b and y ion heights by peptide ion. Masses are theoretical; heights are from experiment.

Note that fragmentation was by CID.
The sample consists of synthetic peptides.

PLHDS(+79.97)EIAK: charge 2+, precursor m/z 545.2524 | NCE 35
```text
211.1441	2% = b2
218.1499	1% = y2
331.2340	2% = y3
348.2030	1% = b3
440.1840	14% = y7²⁺
460.2766	2% = y4
463.2299	4% = b4
496.7261	100% = y8²⁺
627.2750	2% = y5
742.3019	2% = y6
872.3550	2% = b7
879.3608	4% = y7
943.3921	3% = b8
```

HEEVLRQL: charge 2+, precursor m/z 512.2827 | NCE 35
```text
260.1605	4% = y2
267.1088	45% = b2
379.2320	6% = y6²⁺
382.7061	13% = b6²⁺
396.1514	10% = b3
416.2616	16% = y3
443.7533	2% = y7²⁺
446.7354	52% = b7²⁺
495.2198	50% = b4
529.3456	22% = y4
608.3038	8% = b5
628.4141	28% = y5
757.4567	100% = y6
764.4050	11% = b6
886.4993	51% = y7
892.4636	2% = b7
```

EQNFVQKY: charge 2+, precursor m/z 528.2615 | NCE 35
```text
182.0812	28% = y1
258.1085	4% = b2
269.1552	2% = y4²⁺
310.1761	65% = y2
372.1514	3% = b3
399.7109	3% = y6²⁺
437.7245	19% = b7²⁺
438.2347	81% = y3
463.7402	4% = y7²⁺
519.2198	100% = b4
537.3031	68% = y4
618.2882	9% = b5
684.3715	14% = y5
746.3468	15% = b6
798.4145	21% = y6
874.4418	14% = b7
926.4730	2% = y7
```

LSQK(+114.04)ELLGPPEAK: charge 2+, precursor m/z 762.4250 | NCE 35
```text
329.1819	2% = b3
412.7475	5% = y8²⁺
444.2453	4% = y4
541.2980	45% = y5
571.3198	6% = b4
598.3195	100% = y6
653.8537	18% = b11²⁺
662.3670	10% = y11²⁺
689.3723	2% = b12²⁺
700.3624	9% = b5
705.8830	17% = y12²⁺
711.4036	26% = y7
813.4465	14% = b6
824.4876	14% = y8
926.5306	54% = b7
953.5302	17% = y9
983.5520	31% = b8
1080.6047	2% = b9
1195.6681	8% = y10
1306.7002	7% = b11
1377.7373	5% = b12
```